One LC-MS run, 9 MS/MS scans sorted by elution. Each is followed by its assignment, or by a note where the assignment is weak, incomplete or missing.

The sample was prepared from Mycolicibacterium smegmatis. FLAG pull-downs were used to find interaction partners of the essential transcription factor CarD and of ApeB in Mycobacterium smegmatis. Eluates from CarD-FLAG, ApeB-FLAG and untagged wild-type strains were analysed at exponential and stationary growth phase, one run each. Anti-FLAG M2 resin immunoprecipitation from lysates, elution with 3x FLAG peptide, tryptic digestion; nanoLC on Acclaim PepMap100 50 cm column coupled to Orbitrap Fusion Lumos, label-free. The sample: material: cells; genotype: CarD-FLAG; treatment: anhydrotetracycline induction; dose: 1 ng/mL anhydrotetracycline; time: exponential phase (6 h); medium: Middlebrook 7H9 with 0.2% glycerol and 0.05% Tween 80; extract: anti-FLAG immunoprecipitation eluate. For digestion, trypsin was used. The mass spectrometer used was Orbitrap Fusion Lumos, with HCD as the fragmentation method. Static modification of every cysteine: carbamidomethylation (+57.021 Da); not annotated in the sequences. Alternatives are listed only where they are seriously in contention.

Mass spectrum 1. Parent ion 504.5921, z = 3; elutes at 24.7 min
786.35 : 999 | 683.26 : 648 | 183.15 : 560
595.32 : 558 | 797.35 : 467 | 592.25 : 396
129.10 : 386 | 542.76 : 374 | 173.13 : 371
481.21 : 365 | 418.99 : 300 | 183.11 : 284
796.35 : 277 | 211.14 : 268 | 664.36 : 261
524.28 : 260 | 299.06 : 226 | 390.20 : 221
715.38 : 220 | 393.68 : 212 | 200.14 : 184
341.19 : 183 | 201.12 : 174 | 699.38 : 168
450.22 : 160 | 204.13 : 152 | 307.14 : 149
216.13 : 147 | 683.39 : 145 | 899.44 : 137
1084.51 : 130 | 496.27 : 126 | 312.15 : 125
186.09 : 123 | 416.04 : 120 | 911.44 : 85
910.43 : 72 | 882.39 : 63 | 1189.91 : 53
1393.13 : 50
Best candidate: QVTVGGAIGCDIHGK
Confidence in the match: probable
Runners-up: none found
Molecular formula: C63H106N20O21S; Bonds covered: 5 of 14; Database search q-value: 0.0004; Measured neutral mass: 1510.754 Da
Labelled peaks:
204.13,y2
341.19,y3
786.35,y7
393.68,y7++
899.44,y8
450.22,y8++
1084.51,y11
542.76,y11++
129.10,y1-H2O
312.15,b3-NH3
524.28,b6-H2O
595.32,b7-H2O
200.14,a2
186.09,int. GGA

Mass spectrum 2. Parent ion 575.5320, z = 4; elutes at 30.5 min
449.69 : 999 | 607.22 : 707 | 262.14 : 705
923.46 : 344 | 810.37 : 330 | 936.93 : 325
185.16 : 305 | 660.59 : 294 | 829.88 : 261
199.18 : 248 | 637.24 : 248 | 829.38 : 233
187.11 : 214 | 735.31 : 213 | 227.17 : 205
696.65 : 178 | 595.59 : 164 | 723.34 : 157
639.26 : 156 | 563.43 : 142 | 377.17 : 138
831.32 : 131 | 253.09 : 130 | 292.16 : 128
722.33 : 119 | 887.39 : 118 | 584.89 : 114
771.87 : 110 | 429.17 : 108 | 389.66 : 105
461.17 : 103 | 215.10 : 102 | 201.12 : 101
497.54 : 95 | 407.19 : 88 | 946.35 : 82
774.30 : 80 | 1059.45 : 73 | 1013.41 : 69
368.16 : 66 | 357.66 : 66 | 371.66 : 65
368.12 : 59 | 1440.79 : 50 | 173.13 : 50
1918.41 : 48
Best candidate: LVDVSQDVIVREHDCETER
Confidence in the match: probable
Runners-up: none found
Molecular formula: C94H155N29O36S; Bonds covered: 5 of 18; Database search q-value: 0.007; Measured neutral mass: 2298.099 Da
Labelled peaks:
946.35,y7
722.33,y11++
771.87,y12++
829.38,y13++
936.93,y15++
185.16,a2
829.88,y13++ isotope

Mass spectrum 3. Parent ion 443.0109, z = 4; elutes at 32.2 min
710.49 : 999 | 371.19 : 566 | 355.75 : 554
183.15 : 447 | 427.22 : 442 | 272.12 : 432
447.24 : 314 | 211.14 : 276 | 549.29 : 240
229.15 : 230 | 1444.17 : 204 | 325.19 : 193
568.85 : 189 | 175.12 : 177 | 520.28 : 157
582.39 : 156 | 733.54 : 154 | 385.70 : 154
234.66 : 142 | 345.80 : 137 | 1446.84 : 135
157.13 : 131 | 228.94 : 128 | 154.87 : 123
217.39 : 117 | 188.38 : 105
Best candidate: VDGVVYPLTDPPKLKK
Confidence in the match: probable
Runners-up: none found
Molecular formula: C83H137N19O23; Bonds covered: 4 of 15; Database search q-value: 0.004; Measured neutral mass: 1768.014 Da
Labelled peaks:
710.49,y6
355.75,y6++
568.85,y10++
272.12,b3
371.19,b4
427.22,int. PLTD

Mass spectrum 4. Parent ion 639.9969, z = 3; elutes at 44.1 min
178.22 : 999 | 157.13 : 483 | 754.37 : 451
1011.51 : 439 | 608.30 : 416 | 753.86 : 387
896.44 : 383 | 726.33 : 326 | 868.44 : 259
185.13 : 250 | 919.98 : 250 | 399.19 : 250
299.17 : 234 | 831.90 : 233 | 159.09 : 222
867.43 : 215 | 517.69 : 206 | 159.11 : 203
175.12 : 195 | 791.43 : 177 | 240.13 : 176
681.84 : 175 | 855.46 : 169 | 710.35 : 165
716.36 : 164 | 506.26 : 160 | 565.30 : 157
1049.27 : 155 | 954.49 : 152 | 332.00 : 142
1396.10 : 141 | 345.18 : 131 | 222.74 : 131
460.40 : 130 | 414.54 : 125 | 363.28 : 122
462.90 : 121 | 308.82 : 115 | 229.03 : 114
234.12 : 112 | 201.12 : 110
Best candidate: AIAGVSGFGFGGANAHVVMR
Confidence in the match: probable
Runners-up: none found
Molecular formula: C85H132N26O23S; Bonds covered: 9 of 19; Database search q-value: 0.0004; Measured neutral mass: 1916.969 Da
Labelled peaks:
175.12,y1
954.49,y9
1011.51,y10
506.26,y10++
608.30,y12++
681.84,y13++
710.35,y14++
753.86,y15++
831.90,y17++
867.43,y18++
185.13,b2
157.13,a2
754.37,y15++ isotope

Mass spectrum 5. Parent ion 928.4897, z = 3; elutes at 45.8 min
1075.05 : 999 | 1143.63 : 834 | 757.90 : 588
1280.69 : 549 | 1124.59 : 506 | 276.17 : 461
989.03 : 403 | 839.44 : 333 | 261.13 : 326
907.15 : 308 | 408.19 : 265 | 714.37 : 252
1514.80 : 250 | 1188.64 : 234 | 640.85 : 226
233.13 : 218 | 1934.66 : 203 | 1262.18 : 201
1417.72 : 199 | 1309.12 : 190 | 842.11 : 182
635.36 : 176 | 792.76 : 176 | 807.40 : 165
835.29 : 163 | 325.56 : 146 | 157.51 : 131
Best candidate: M[+15.9949]IFKVGDTVVYPHHGAALIEAIETR
Confidence in the match: probable
Runners-up: none found
Molecular formula: C126H199N33O36S; Bonds covered: 10 of 24; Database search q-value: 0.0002; Measured neutral mass: 2782.447 Da
Labelled peaks:
276.17,y2
1143.63,y11
1280.69,y12
640.85,y12++
1514.80,y14
757.90,y14++
839.44,y15++
989.03,y18++
1075.05,y20++
1124.59,y21++
1188.64,y22++
792.76,y22+++
1262.18,y23++
261.13,b2
408.19,b3
635.36,b5
807.40,b7
233.13,a2
907.15,precursor-CH4SO+++

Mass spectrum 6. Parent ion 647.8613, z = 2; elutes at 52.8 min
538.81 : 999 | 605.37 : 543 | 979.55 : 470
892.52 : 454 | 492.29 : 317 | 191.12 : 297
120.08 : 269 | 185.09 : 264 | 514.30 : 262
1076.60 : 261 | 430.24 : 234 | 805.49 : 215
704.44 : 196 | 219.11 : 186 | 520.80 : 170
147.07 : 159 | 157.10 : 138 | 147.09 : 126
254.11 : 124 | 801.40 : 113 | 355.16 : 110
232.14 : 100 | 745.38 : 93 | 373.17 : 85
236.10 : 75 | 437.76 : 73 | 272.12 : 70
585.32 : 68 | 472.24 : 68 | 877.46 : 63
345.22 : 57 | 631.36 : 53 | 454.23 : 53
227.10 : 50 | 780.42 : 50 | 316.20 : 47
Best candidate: FAPSSTVLFLGR
Confidence in the match: confident
Runners-up: none found
Molecular formula: C61H95N15O16; Bonds covered: 9 of 11; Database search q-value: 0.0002; Measured neutral mass: 1293.708 Da
Labelled peaks:
232.14,y2
345.22,y3
492.29,y4
605.37,y5
704.44,y6
805.49,y7
892.52,y8
979.55,y9
1076.60,y10
538.81,y10++
219.11,b2
437.76,y8-H2O++
191.12,a2
157.10,int. PS-CO
185.09,int. PS
254.11,int. PSS-H2O
272.12,int. PSS
373.17,int. PSST
472.24,int. PSSTV
585.32,int. PSSTVL
120.08,immonium F

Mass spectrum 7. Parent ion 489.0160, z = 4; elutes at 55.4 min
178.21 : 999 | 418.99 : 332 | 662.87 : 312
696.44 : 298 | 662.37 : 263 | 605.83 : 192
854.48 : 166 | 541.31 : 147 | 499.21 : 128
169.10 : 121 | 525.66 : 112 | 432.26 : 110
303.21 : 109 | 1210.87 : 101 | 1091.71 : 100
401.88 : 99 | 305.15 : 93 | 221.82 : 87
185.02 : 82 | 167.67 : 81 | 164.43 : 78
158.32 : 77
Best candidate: ESAQTLLENLFFKEKR
Confidence in the match: probable
Runners-up: none found
Molecular formula: C88H141N23O27; Bonds covered: 6 of 15; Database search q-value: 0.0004; Measured neutral mass: 1952.035 Da
Labelled peaks:
303.21,y2
432.26,y3
854.48,y6
541.31,y8++
605.83,y9++
662.37,y10++
499.21,b5-H2O
662.87,y10++ isotope

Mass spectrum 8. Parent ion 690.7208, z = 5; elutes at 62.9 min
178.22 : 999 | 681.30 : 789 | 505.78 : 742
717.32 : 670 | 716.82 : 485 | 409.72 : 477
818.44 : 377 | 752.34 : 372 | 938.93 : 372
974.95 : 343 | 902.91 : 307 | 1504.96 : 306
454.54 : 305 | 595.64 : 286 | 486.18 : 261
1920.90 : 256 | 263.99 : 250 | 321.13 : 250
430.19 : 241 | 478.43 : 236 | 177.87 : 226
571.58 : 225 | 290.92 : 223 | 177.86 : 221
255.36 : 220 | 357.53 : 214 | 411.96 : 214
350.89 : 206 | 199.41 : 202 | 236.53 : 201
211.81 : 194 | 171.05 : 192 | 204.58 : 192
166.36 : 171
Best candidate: IDTGHDHGAGDTLAAAAACALAHGMDMPDAVAFAK
Confidence in the match: possible
Runners-up: none found
Measured neutral mass: 3448.568 Da
Labelled peaks:
818.44,y8
409.72,y8++
902.91,y17++
681.30,b14++
454.54,b14+++
716.82,b15++
752.34,b16++
717.32,b15++ isotope

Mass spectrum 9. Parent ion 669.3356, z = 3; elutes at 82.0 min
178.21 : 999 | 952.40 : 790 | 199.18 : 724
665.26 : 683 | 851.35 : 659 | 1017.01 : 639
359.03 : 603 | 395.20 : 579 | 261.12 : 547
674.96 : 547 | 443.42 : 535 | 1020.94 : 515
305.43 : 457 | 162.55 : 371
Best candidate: IIYFAAYVITSVDDEMR
Confidence in the match: possible
Runners-up: none found
Measured neutral mass: 2004.985 Da
Labelled peaks:
665.26,y5
851.35,y7
952.40,y8
199.18,a2